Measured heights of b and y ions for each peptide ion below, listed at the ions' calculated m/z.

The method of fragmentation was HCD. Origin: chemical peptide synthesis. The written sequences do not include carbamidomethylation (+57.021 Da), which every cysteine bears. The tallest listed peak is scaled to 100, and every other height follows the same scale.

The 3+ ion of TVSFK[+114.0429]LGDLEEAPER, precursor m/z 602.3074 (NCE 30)
175.119   15.0 = y1;
201.123   83.0 = b2;
236.629   3.0 = y4++;
288.155   12.0 = b3;
401.214   71.0 = y3;
472.251   57.0 = y4;
601.294   85.0 = y5;
677.362   7.0 = b5;
685.849   45.0 = y11++;
730.337   64.0 = y6;
759.383   15.0 = y12++;
790.446   4.0 = b6;
802.899   41.0 = y13++;
843.421   30.0 = y7;
847.467   6.0 = b7;
958.448   19.0 = y8;
962.494   9.0 = b8;
1015.469   100.0 = y9;
1128.553   66.0 = y10;
1370.691   4.0 = y11

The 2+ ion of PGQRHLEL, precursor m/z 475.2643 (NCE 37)
132.102   22.0 = y1;
155.081   12.0 = b2;
261.145   4.0 = y2;
283.140   7.0 = b3;
288.654   63.0 = b5++;
345.196   45.0 = b6++;
409.717   33.0 = b7++;
439.241   53.0 = b4;
511.287   10.0 = y4;
576.300   100.0 = b5;
667.389   10.0 = y5;
689.384   18.0 = b6;
795.447   13.0 = y6;
818.427   13.0 = b7;
852.469   97.0 = y7

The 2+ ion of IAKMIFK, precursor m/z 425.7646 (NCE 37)
147.113   54.0 = y1;
185.128   17.0 = b2;
294.181   100.0 = y2;
313.223   9.0 = b3;
333.704   7.0 = y5++;
369.223   7.0 = y6++;
407.265   45.0 = y3;
444.264   50.0 = b4;
538.306   58.0 = y4;
557.348   6.0 = b5;
666.401   29.0 = y5;
737.438   49.0 = y6

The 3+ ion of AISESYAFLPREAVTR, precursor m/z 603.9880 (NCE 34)
175.119   7.0 = y1;
185.128   11.0 = b2;
272.160   2.0 = b3;
414.738   4.0 = y7++;
446.272   2.0 = y4;
471.280   3.0 = y8++;
544.814   5.0 = y9++;
580.333   11.0 = y10++;
661.864   11.0 = y11++;
705.380   31.0 = y12++;
769.902   13.0 = y13++;
813.418   100.0 = y14++;
818.422   2.0 = b15++;
828.469   2.0 = y7

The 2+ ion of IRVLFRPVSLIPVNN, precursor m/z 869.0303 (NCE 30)
133.061   12.0 = y1;
247.104   34.0 = y2;
270.192   18.0 = b2;
443.225   100.0 = y4;
534.837   9.0 = b9++;
556.309   12.0 = y5;
591.380   18.0 = b10++;
647.922   86.0 = b11++;
696.448   14.0 = b12++;
745.982   20.0 = b13++;
785.514   21.0 = b6;
803.004   86.0 = b14++;
1294.836   16.0 = b11;
1467.868   17.0 = y13

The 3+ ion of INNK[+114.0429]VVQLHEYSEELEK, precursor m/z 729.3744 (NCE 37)
147.113   100.0 = y1;
228.134   86.0 = b2;
276.155   42.0 = y2;
389.239   37.0 = y3;
518.282   27.0 = y4;
582.264   41.0 = y9++;
584.315   12.0 = b4;
647.325   12.0 = y5;
683.383   12.0 = b5;
734.357   34.0 = y6;
752.370   31.0 = y12++;
770.399   14.0 = b12++;
801.904   19.0 = y13++;
897.420   55.0 = y7;
922.973   9.0 = y14++;
1026.463   63.0 = y8;
1163.521   61.0 = y9;
1276.606   20.0 = y10;
1503.733   15.0 = y12

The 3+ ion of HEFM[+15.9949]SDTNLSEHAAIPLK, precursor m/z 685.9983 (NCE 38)
147.113   80.0 = y1;
260.197   26.0 = y2;
267.109   97.0 = b2;
281.110   2.0 = b4++;
357.250   100.0 = y3;
375.237   4.0 = y7++;
382.139   2.0 = b6++;
414.177   21.0 = b3;
432.663   8.0 = b7++;
470.334   10.0 = y4;
541.371   4.0 = y5;
546.227   8.0 = b9++;
561.213   11.0 = b4;
612.408   12.0 = y6;
648.245   4.0 = b5;
722.794   34.0 = b12++;
749.467   7.0 = y7;
758.312   37.0 = b13++;
763.272   14.0 = b6;
793.831   36.0 = b14++;
850.373   4.0 = b15++;
864.319   5.0 = b7;
878.509   3.0 = y8;
965.541   11.0 = y9;
978.362   19.0 = b8;
1091.446   4.0 = b9;
1178.478   4.0 = b10;
1307.521   16.0 = b11

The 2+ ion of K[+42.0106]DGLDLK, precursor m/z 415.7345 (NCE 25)
147.113   43.0 = y1;
260.197   72.0 = y2;
286.140   61.0 = b2;
343.161   14.0 = b3;
375.224   23.0 = y3;
456.245   10.0 = b4;
488.308   6.0 = y4;
545.329   100.0 = y5;
571.272   51.0 = b5;
660.356   92.0 = y6;
684.356   6.0 = b6

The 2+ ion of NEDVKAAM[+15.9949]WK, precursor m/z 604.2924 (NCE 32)
147.113   26.0 = y1;
244.093   83.0 = b2;
333.192   33.0 = y2;
359.120   100.0 = b3;
375.702   15.0 = y6++;
425.236   21.0 = y7++;
438.200   1.0 = b8++;
458.188   18.0 = b4;
480.228   16.0 = y3;
482.750   37.0 = y8++;
547.271   34.0 = y9++;
551.265   32.0 = y4;
586.283   8.0 = b5;
622.302   86.0 = y5;
657.320   8.0 = b6;
728.357   9.0 = b7;
750.397   72.0 = y6;
849.465   34.0 = y7;
875.393   8.0 = b8;
964.492   42.0 = y8;
1061.472   4.0 = b9;
1093.535   3.0 = y9

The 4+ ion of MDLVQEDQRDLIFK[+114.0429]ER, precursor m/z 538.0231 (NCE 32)
175.119   14.0 = y1;
247.075   38.0 = b2;
304.162   23.0 = y2;
347.188   19.0 = y4++;
360.159   39.0 = b3;
403.730   3.0 = y5++;
459.227   12.0 = b4;
546.299   51.0 = y3;
595.836   6.0 = y8++;
597.311   4.0 = y13+++;
615.775   23.0 = b10++;
659.865   35.0 = y9++;
693.368   100.0 = y4;
717.378   26.0 = y10++;
781.900   48.0 = y11++;
806.452   9.0 = y5;
845.929   75.0 = y12++;
895.463   33.0 = y13++;
1230.542   10.0 = b10;
1343.626   6.0 = b11